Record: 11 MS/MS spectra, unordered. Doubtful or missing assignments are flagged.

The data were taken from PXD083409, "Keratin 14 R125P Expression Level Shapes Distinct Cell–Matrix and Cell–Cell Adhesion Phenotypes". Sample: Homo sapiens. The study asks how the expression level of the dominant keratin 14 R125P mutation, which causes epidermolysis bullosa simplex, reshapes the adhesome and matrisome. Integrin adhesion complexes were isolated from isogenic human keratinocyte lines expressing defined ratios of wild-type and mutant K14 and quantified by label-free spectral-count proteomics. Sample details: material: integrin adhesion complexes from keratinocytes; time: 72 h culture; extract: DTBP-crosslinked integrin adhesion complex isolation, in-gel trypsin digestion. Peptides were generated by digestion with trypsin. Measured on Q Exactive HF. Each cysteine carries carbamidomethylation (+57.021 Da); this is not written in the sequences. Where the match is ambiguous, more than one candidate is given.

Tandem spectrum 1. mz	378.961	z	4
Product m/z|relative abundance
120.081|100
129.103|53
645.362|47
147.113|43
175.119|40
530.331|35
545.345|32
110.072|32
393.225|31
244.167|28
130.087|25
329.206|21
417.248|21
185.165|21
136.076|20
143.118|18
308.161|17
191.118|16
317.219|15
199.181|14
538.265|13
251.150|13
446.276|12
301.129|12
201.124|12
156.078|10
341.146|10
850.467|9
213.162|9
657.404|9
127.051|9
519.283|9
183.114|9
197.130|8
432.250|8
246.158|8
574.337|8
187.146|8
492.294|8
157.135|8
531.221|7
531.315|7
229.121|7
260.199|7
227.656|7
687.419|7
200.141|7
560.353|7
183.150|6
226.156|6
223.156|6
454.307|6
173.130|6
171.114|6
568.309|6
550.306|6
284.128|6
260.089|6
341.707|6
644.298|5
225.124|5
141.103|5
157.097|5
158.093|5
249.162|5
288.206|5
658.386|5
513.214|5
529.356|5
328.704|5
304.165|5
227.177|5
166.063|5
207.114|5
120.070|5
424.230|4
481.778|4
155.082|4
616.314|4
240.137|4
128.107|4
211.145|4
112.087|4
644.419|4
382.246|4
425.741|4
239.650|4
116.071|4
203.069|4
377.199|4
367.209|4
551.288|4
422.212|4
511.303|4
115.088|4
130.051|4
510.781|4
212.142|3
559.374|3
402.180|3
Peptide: GNIHLKPSFSDGLK, 0.99
Fragment annotation: 110.072 [imm H], 120.081 [imm F], 129.103 [y1-H2O], 130.087 [y1-NH3], 147.113 [y1], 260.089 [internal SDG], 260.199 [y2], 317.219 [y3], 377.199 [y7 2+], 422.212 [b4], 432.250 [y4], 519.283 [y5]

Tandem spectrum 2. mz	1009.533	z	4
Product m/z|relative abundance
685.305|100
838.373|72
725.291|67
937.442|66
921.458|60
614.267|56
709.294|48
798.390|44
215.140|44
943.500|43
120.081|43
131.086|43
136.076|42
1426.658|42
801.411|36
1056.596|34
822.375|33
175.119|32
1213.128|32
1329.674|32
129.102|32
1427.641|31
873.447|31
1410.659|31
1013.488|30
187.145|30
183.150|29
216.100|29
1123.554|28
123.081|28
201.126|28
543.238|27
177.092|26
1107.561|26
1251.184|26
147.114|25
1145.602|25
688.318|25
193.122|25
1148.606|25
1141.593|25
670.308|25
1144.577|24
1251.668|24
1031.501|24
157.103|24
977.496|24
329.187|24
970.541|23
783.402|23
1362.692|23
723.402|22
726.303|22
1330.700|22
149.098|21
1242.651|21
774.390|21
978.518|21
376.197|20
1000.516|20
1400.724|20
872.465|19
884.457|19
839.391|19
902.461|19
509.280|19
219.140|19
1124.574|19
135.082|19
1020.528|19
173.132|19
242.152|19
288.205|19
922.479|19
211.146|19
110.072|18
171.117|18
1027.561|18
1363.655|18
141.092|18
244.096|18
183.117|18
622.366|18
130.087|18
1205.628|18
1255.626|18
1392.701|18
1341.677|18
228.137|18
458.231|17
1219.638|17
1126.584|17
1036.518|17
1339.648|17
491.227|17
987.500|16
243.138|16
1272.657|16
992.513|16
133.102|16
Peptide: RIPADTFAALKNPNAM(ox)LVNLEEPLASTYQDILYQAK, 0.90
Fragment annotation: 120.081 [imm F], 129.102 [y1-H2O], 130.087 [y1-NH3], 136.076 [imm Y], 147.114 [y1], 175.119 [b3-H2O 2+], 201.126 [y2-NH3], 329.187 [y3-NH3], 509.280 [y4], 622.366 [y5], 783.402 [b7-H2O], 801.411 [b7], 872.465 [b8], 943.500 [b9], 970.541 [b18 2+], 978.518 [y8], 1027.561 [b19 2+], 1056.596 [b10], 1124.574 [y9-NH3], 1141.593 [y9], 1145.602 [y20-H2O 2+], 1148.606 [b21 2+], 1213.128 [b22 2+], 1219.638 [y21-NH3 2+], 1242.651 [y10], 1329.674 [y11], 1400.724 [y12]

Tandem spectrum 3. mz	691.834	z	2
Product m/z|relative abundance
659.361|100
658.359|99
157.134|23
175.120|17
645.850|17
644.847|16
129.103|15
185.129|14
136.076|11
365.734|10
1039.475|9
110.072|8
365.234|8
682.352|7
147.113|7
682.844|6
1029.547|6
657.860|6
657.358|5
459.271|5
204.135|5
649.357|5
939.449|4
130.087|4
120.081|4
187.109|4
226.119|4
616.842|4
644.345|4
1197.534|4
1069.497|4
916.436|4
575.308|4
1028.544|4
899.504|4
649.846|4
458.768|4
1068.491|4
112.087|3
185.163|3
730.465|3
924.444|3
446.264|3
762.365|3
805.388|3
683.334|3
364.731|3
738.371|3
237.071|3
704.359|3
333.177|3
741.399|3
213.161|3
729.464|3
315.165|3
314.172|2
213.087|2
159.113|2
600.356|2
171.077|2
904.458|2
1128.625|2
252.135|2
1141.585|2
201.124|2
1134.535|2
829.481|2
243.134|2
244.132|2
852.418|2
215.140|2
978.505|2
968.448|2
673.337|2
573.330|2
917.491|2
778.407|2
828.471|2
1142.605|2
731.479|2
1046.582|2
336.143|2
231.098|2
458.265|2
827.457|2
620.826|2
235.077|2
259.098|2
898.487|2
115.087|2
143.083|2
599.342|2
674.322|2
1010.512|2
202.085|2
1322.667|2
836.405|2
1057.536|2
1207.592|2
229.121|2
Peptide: ALEESNYELEGK at M+1, 0.90
Fragment annotation: 129.103 [y1-H2O], 130.087 [y1-NH3], 136.076 [imm Y], 147.113 [y1], 157.134 [a2], 185.129 [b2], 187.109 [y2-NH3], 204.135 [y2], 314.172 [b3], 315.165 [y3-H2O], 333.177 [y3], 446.264 [y4], 575.308 [y5], 738.371 [y6], 852.418 [y7], 939.449 [y8], 1068.491 [y9], 1069.497 [y9 isotope], 1197.534 [y10]

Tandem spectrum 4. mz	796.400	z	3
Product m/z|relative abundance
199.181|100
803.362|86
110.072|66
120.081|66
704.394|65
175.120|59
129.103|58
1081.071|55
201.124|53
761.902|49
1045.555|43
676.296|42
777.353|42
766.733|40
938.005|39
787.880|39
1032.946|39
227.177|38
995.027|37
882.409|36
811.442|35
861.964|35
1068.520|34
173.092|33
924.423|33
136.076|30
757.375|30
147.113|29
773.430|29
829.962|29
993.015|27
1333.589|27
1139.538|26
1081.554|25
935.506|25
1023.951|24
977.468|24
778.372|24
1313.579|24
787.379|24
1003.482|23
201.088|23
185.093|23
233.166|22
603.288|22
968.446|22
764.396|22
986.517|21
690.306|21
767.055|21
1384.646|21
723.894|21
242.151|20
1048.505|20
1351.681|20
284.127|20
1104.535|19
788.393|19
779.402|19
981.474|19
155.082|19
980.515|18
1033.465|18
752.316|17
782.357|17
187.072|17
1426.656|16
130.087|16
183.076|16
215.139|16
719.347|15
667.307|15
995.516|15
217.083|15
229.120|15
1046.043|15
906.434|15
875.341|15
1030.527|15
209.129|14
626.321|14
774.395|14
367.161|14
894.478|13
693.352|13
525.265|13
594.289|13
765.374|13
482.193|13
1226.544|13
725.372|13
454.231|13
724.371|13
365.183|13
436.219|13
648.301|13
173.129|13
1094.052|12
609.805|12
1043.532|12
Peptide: EATTDFTVDSRPLTQVGGDHIK, 0.90
Fragment annotation: 110.072 [imm H], 120.081 [imm F], 129.103 [y1-H2O], 130.087 [y1-NH3], 147.113 [y1], 173.092 [a2], 183.076 [b2-H2O], 201.088 [b2], 284.127 [b3-H2O], 626.321 [y6], 704.394 [y13 2+], 761.902 [y14 2+], 811.442 [y15 2+], 861.964 [y16 2+], 935.506 [y17 2+], 993.015 [y18 2+], 1043.532 [y19 2+], 1094.052 [y20 2+]

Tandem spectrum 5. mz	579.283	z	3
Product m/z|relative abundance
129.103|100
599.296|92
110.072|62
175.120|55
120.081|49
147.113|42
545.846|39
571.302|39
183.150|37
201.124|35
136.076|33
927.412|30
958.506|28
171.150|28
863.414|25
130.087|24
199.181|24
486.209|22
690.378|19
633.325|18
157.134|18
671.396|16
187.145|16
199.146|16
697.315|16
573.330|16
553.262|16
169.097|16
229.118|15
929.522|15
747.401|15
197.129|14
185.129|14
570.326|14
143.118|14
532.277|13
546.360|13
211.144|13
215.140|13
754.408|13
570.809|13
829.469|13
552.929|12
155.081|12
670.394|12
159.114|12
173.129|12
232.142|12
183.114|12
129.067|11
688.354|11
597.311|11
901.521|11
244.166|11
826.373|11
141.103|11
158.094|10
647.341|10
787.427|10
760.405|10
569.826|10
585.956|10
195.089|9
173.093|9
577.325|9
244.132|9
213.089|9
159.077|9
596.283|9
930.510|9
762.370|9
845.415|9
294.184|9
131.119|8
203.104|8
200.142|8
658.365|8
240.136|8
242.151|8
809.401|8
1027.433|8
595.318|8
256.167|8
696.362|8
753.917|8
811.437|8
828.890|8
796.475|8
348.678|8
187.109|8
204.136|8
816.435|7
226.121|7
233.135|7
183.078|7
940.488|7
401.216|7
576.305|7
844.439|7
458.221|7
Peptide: HGFSGIPITETGTM(ox)GSK, 0.99
Fragment annotation: 110.072 [imm H], 120.081 [imm F], 129.103 [y1-H2O], 130.087 [y1-NH3], 147.113 [y1], 195.089 [b2], 348.678 [b7 2+], 486.209 [b5], 532.277 [y6-CH4SO], 571.302 [a6], 599.296 [b6], 633.325 [y7-CH4SO], 697.315 [y7], 762.370 [y15-H2O 2+], 826.373 [y8], 863.414 [y9-CH4SO], 927.412 [y9]

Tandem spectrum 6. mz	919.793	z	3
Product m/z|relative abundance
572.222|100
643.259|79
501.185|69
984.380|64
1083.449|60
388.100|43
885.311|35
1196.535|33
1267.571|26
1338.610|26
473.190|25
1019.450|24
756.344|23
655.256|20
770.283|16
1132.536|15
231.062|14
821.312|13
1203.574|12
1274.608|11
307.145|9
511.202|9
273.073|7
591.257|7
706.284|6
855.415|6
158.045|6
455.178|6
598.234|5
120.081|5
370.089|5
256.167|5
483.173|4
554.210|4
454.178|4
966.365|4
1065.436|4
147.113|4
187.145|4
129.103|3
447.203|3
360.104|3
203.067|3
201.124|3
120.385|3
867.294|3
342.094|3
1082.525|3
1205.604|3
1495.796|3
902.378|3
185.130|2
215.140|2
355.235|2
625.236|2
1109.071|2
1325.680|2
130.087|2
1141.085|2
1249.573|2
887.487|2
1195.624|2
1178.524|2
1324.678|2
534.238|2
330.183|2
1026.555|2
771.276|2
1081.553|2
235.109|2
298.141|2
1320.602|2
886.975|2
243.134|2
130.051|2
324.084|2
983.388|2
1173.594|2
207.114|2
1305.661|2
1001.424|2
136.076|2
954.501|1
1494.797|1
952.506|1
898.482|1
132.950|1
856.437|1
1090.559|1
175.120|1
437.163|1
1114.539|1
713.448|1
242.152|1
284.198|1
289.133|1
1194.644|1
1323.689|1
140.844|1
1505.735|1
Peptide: FSLETEVDLRKPLENLGM(ox)TDMFR, 0.55 / FSLETEVDLRKPLENLGMTDM(ox)FR, 0.30
These differ only in where the modification sits.
Fragment annotation, taking the likeliest candidate: 120.081 [imm F], 175.120 [y1], 207.114 [a2], 235.109 [b2], 330.183 [b3-H2O], 1081.553 [y18-H2O 2+], 1090.559 [y18 2+], 1141.085 [y19 2+], 1173.594 [b10-NH3], 1205.604 [y20 2+], 1305.661 [y22 2+]

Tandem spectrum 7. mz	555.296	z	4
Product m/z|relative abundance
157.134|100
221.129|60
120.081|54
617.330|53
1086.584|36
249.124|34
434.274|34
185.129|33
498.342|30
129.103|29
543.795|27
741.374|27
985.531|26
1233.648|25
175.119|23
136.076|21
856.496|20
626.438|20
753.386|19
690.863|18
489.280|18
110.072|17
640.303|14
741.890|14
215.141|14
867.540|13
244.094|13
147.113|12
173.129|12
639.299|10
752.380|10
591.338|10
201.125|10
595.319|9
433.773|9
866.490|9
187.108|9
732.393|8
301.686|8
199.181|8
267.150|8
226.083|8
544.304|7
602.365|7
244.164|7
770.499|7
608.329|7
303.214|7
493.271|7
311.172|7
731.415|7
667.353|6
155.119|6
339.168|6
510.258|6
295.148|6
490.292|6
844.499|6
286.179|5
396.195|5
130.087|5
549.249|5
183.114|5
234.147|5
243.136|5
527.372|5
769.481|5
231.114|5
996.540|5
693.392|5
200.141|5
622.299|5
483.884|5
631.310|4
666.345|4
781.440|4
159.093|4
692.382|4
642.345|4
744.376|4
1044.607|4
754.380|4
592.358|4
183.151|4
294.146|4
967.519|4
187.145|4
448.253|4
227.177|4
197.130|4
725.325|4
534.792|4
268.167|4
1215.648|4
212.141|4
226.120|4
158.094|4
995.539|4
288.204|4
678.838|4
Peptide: M(ox)KQVEELYHSLLELGEKR, 0.90
Fragment annotation: 110.072 [imm H], 136.076 [imm Y], 158.094 [y1-NH3], 175.119 [y1], 212.141 [b2-CH4SO], 301.686 [y5 2+], 303.214 [y2], 489.280 [y4], 591.338 [y10 2+], 602.365 [y5], 622.299 [b10-H2O 2+], 678.838 [b11-H2O 2+], 731.415 [y6], 844.499 [y7], 1044.607 [y9]

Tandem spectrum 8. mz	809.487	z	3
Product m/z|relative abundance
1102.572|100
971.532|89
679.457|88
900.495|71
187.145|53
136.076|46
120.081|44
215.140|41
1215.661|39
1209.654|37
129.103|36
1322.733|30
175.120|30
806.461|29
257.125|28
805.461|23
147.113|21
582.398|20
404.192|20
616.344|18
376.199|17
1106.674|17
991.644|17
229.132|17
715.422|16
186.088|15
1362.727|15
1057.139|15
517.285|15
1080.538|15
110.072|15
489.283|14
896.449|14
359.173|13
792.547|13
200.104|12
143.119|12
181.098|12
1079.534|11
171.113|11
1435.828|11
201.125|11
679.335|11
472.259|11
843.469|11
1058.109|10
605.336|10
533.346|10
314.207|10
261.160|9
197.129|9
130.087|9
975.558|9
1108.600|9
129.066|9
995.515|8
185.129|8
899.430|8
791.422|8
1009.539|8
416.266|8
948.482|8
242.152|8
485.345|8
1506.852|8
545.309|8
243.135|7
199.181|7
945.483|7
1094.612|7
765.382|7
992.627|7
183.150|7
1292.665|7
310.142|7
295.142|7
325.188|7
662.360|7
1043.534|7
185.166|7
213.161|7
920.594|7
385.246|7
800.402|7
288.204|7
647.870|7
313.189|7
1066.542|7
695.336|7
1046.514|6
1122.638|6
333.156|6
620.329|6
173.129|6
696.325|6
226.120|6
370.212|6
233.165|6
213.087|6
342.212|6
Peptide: TLVAVERPLDDIIAQLPPPIKK, 0.99
Fragment annotation: 129.103 [y1-H2O], 130.087 [y1-NH3], 147.113 [y1], 187.145 [a2], 197.129 [b2-H2O], 215.140 [b2], 313.189 [internal IAQ], 314.207 [b3], 385.246 [b4], 485.345 [y4], 533.346 [internal PPPIK], 582.398 [y5], 605.336 [b11 2+], 679.457 [y6], 715.422 [y13-H2O 2+], 792.547 [y7], 920.594 [y8], 991.644 [y9], 1057.139 [y19 2+], 1094.612 [b10], 1106.674 [y20 2+], 1209.654 [b11], 1322.733 [b12], 1435.828 [b13], 1506.852 [b14]

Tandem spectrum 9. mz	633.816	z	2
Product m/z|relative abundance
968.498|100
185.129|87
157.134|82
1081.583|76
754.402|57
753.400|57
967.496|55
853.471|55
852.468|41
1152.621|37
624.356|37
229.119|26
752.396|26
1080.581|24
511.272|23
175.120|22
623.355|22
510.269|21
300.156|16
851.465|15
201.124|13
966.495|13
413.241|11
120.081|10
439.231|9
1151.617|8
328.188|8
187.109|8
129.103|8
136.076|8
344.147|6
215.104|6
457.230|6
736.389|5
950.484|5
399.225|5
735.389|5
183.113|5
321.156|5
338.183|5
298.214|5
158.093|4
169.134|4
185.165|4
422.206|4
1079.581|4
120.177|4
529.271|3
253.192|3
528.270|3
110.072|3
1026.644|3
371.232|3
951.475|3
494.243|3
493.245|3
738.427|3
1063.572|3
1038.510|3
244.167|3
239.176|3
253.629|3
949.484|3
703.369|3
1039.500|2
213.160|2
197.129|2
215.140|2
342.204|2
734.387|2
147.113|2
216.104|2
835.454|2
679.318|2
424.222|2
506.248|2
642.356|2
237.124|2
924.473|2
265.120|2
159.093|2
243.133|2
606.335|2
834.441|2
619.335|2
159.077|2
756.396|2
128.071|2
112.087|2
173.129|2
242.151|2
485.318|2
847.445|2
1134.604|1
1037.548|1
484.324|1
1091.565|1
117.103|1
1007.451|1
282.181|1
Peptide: DLDDKIQEYK, 0.45
Fragment annotation: 129.103 [y1-H2O], 136.076 [imm Y], 147.113 [y1], 201.124 [a2], 229.119 [b2], 344.147 [b3], 1038.510 [y8]

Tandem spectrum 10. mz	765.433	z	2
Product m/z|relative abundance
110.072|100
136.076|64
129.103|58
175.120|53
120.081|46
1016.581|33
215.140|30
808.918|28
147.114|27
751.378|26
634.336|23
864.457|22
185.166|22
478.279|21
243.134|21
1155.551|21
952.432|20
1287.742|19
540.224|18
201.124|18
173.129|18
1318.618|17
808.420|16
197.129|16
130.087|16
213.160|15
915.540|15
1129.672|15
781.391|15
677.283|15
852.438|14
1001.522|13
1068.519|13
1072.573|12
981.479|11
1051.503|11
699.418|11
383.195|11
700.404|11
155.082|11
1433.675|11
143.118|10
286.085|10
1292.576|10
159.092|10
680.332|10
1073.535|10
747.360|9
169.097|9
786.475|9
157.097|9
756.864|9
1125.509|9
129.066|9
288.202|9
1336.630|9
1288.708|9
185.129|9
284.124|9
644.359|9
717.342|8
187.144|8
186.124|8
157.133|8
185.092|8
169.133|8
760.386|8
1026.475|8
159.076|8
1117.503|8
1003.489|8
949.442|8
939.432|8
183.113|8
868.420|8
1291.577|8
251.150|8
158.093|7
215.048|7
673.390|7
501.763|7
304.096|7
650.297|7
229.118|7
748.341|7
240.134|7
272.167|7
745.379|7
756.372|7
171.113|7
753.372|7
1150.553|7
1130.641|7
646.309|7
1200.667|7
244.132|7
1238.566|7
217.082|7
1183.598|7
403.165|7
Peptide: LESALTELEQLRK, 0.90
Fragment annotation: 129.103 [y1-H2O], 130.087 [y1-NH3], 147.114 [y1], 215.140 [a2], 243.134 [b2], 383.195 [b4-H2O], 644.359 [y11 2+], 673.390 [y5], 786.475 [y6], 915.540 [y7], 1016.581 [y8], 1129.672 [y9], 1287.742 [y11]

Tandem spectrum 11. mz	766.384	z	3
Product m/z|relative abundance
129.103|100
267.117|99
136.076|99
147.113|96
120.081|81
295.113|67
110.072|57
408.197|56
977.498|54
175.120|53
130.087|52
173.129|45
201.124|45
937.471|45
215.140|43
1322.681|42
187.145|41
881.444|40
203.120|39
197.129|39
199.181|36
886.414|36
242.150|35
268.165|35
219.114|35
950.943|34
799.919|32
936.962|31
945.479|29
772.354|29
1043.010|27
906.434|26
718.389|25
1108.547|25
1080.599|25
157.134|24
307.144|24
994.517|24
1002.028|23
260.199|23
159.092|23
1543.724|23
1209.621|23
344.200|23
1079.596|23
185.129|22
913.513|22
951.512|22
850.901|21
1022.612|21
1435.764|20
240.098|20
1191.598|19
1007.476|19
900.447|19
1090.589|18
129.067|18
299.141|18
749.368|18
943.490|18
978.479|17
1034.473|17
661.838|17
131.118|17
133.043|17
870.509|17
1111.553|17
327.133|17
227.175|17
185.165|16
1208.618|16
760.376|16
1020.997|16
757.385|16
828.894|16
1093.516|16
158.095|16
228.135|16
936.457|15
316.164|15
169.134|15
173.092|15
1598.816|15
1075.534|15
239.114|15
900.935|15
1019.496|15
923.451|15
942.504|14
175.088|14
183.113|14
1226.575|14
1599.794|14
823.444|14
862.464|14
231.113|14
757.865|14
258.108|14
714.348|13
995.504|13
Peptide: M(ox)FLQYYLNEQGDRVYTLK, 0.99
Fragment annotation: 120.081 [imm F], 129.103 [y1-H2O], 130.087 [y1-NH3], 136.076 [imm Y], 147.113 [y1], 231.113 [b2-CH4SO], 260.199 [y2], 267.117 [a2], 295.113 [b2], 344.200 [b3-CH4SO], 408.197 [b3], 661.838 [y11 2+], 718.389 [y12 2+], 760.376 [precursor-H2O 3+], 799.919 [y13 2+], 828.894 [b13-H2O 2+], 881.444 [y14 2+], 936.457 [y15-H2O 2+], 936.962 [y15-NH3 2+], 937.471 [y15-NH3 2+ isotope], 945.479 [y15 2+], 951.512 [y8], 1002.028 [y16 2+], 1019.496 [b16 2+], 1075.534 [y17 2+], 1079.596 [y9], 1080.599 [y9 isotope], 1191.598 [y10-NH3], 1208.618 [y10], 1209.621 [y10 isotope], 1322.681 [y11], 1435.764 [y12], 1598.816 [y13]